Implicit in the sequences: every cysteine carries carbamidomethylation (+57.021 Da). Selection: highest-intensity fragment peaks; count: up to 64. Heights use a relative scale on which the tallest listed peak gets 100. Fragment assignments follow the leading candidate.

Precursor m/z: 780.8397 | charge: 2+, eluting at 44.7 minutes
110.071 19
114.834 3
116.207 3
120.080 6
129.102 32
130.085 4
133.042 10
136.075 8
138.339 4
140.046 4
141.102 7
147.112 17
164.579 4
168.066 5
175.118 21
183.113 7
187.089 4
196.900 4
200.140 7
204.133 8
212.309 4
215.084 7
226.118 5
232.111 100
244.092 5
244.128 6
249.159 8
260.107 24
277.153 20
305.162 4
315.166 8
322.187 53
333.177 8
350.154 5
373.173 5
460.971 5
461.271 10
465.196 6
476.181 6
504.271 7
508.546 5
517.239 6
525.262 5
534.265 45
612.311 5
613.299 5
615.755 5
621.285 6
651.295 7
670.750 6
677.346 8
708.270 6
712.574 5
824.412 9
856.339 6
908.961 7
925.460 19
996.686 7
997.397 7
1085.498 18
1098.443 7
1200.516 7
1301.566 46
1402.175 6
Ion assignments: 147.112 (y1); 204.133 (y2); 333.177 (y3); 461.271 (y4); 677.346 (y6); 824.412 (y7); 925.460 (y8); 1085.498 (y9); 1200.516 (y10); 1301.566 (y11); 651.295 (y11^2); 260.107 (b2); 476.181 (b4); 129.102 (y1-18); 130.085 (y1-17); 315.166 (y3-18); 670.750 (b11-17^2); 133.042 (a1); 232.111 (a2); 244.128 (DK internal); 373.173 (DKE internal); 465.196 (TFTD internal); 120.080 (imm F)
Assignment: CVTDCTFTDKEGK 0.99
PTMs: only the fixed ones
Chemical formula: C63H101N17O25S2
Share of listed intensity explained: 51%
Source protein: MRH domain-containing protein (MEDL_66244, A0A8S3V980)
Location: 642-654
Species: Mytilus edulis
Neutral mass: 1559.665 Da

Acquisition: The biological source of the sample is Mytilus edulis. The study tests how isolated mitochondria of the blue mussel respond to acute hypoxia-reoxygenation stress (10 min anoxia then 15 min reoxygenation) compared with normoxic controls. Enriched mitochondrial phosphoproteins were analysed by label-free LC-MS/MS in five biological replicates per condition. The sample: material: digestive gland mitochondria; extract: phosphoprotein enrichment; treatment: hypoxia-reoxygenation (10 min anoxia, 15 min reoxygenation). Digestion was done with trypsin. The instrument was Q Exactive.